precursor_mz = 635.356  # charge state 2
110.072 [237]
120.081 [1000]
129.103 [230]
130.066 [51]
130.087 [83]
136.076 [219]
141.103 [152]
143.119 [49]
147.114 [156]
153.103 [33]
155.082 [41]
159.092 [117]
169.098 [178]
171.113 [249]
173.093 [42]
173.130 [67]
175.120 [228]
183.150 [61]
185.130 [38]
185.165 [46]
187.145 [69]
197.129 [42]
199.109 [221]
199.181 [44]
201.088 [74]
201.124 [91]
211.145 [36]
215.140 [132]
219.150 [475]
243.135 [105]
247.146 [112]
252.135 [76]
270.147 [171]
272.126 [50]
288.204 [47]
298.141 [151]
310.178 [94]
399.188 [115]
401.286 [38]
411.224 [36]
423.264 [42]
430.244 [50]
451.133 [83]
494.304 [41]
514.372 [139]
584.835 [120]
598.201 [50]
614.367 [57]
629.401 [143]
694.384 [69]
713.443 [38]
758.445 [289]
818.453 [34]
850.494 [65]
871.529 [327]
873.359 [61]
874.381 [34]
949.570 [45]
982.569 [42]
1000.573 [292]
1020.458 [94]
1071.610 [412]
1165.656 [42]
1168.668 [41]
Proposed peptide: TPAEIEDIILR (99%)
Modifications: none
Theoretical neutral mass: 1268.6976 Da
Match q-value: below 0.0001
Annotation:
171.113,a(2)
175.120,y(1)
199.109,b(2)
252.135,b(3)-H2O
270.147,b(3)
288.204,y(2)
298.141,internal PAE
399.188,b(4)
401.286,y(3)
411.224,internal PAEI
514.372,y(4)
584.835,y(10)^2
629.401,y(5)
758.445,y(6)
871.529,y(7)
982.569,y(8)-H2O
1000.573,y(8)
1071.610,y(9)
1168.668,y(10)

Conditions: The sample was digested using trypsin. MS2 fragmentation method: HCD.